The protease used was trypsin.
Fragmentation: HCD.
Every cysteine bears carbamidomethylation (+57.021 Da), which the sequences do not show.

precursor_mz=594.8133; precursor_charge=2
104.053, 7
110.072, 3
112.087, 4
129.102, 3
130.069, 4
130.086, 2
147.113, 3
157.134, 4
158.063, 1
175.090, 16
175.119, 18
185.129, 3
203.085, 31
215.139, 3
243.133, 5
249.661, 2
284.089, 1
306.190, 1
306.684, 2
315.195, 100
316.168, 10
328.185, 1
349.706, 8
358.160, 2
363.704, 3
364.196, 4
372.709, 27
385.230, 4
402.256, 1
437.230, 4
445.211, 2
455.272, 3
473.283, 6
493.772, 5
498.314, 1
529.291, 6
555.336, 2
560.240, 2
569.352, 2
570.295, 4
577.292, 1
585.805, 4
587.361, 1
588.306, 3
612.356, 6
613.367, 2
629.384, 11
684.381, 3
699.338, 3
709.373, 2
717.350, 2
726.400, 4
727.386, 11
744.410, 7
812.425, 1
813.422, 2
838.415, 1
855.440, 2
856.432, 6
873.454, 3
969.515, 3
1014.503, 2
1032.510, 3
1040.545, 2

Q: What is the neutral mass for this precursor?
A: Using (m/z − 1.00728) × 2, the mass is 1187.612 Da.

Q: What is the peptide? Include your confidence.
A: MALEN[Deamidated]GGLARR 99%

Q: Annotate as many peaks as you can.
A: 104.053 [imm. M]; 112.087 [imm. R-NH3]; 157.134 [int. AL-CO]; 175.090 [a2]; 175.119 [y1]; 185.129 [int. AL]; 203.085 [b2]; 215.139 [int. LE-CO]; 243.133 [int. LE]; 306.684 [y6-NH3²⁺]; 315.195 [y6²⁺]; 316.168 [b3]; 358.160 [int. LEN[Deamidated]]; 364.196 [y7-NH3²⁺]; 372.709 [y7²⁺]; 385.230 [y3-NH3]; 402.256 [y3]; 437.230 [y8²⁺]; 445.211 [b4]; 493.772 [y9²⁺]; 498.314 [y4-NH3]; 529.291 [y10²⁺]; 555.336 [y5-NH3]; 560.240 [b5]; 585.805 [precursor-H2O²⁺]; 612.356 [y6-NH3]; 629.384 [y6]; 727.386 [y7-NH3]; 744.410 [y7]; 855.440 [y8-H2O]; 856.432 [y8-NH3]; 873.454 [y8]; 969.515 [y9-NH3]; 1014.503 [b10]; 1040.545 [y10-NH3]